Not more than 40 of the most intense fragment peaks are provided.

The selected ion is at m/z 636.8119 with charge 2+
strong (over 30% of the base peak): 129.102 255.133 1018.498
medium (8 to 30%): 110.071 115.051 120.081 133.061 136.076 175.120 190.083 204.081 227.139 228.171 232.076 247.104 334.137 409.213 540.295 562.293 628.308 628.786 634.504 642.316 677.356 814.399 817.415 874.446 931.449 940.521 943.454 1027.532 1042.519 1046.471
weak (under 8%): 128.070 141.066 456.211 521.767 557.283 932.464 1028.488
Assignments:
  175.120 y1
  562.293 y6
  817.415 y9
  409.213 y9(2+)
  874.446 y10
  931.449 y11
  1018.498 y12
  255.133 b2
  456.211 b5
  227.139 a2
  628.308 p-17(2+)
Interpretation: [+26.0157]-VESGGPGTSAASAR
Reliability: doubtful

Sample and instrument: Source organism: Homo sapiens. The study asks how the deubiquitinase JOSD2 promotes non-small cell lung cancer growth, and it identifies LKB1 as a substrate whose kinase activity JOSD2 suppresses. Sample details: material: cell lysate affinity pull-down. Protease: trypsin. These are HCD spectra acquired on Q Exactive Plus.